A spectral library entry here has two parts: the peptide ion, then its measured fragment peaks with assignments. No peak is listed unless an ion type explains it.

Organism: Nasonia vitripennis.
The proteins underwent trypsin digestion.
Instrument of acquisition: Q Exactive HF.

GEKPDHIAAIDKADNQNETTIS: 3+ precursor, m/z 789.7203
201.1222,0.21[y(2)-18] 219.1335,0.25[y(2)] 424.7156,0.20[b(8)^2] 460.2346,0.13[b(9)^2] 516.7764,0.08[b(10)^2] 527.2388,0.12[b(5)] 664.2983,0.08[b(6)] 731.3599,0.23[b(14)^2] 777.3898,0.12[b(7)] 848.4124,0.12[b(8)]
852.4084,0.30[b(16)^2] 900.9255,0.09[b(17)-17^2] 901.4310,0.13[b(9)-18] 909.4407,0.40[b(17)^2] 919.4475,0.12[b(9)] 965.4527,0.21[b(18)-17^2] 973.9681,0.38[b(18)^2] 1015.4819,0.31[b(19)-18^2] 1024.4774,0.27[b(19)^2] 1032.5413,0.13[b(10)]
1066.0006,1.00[b(20)-18^2] 1074.9979,0.48[b(20)^2] 1147.5680,0.27[b(11)]
Estimated probability: 0.99

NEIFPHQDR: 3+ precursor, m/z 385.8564
84.0451,0.08[immonium E-18] 86.0971,1.00[immonium L/I] 87.0560,0.12[a(1)] 88.0400,0.06[immonium D] 102.0555,0.14[immonium E] 110.0716,0.15[immonium H] 120.0811,0.73[immonium F] 175.1192,0.28[y(1)] 216.0979,0.10[a(2)] 226.0822,0.06[b(2)-18]
233.1653,0.27[int IF-28] 235.1185,0.07[int PH] 244.0922,0.06[b(2)] 261.1588,0.09[int IF] 278.1357,0.55[y(4)^2] 326.6616,0.68[y(5)^2] 400.1949,0.30[y(6)^2] 418.2043,0.21[y(3)] 555.2644,0.19[y(4)] 652.3158,0.28[y(5)]
Estimated probability: 0.99

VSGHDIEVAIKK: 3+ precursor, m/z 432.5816
102.0553,0.12[immonium E] 110.0713,0.25[immonium H] 129.1021,1.00[y(1)-18] 130.0862,0.15[y(1)-17] 143.1175,0.06[int VA-28] 147.1124,0.38[y(1)] 159.1128,0.15[a(2)] 171.1124,0.04[int VA] 187.1076,0.10[b(2)] 195.0874,0.10[int GH]
229.1173,0.06[int DI] 242.1856,0.09[int IK] 253.0920,0.06[int HD] 257.1974,0.06[y(2)-18] 264.1080,0.05[int SGH-18] 275.2068,0.33[y(2)] 279.7019,0.04[y(5)^2] 282.1197,0.16[int SGH] 310.1135,0.08[int GHD] 369.6737,0.07[b(7)^2]
388.2892,0.13[y(3)] 397.1454,0.19[int SGHD] 459.3285,0.36[y(4)] 496.2139,0.14[b(5)] 526.8072,0.26[y(9)^2] 555.3186,0.21[y(10)^2] 558.3932,0.21[y(5)] 589.8314,0.14[y(11)-18^2] 590.3234,0.35[y(11)-17^2] 598.8338,0.79[y(11)^2]
609.2989,0.10[b(6)] 687.4412,0.11[y(6)] 738.3417,0.31[b(7)] 800.5223,0.10[y(7)] 915.5492,0.20[y(8)]
Estimated probability: 0.99

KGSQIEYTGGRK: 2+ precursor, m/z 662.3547
129.1023,0.41[y(1)-18] 384.1913,0.07[b(4)-17] 417.2577,0.08[y(4)] 514.2989,0.06[b(5)] 518.3009,0.07[y(5)] 569.7939,0.08[y(10)^2] 589.3019,0.05[b(11)^2] 589.8032,0.20[y(11)-17^2] 598.3058,1.00[y(11)^2] 643.3373,0.05[b(6)]
653.3546,0.26[p-18^2] 653.8481,0.50[p-17^2] 681.3693,0.19[y(6)] 810.4070,0.39[y(7)] 923.4897,0.26[y(8)] 1051.5620,0.05[y(9)] 1195.6106,0.22[y(11)]
Estimated probability: 0.99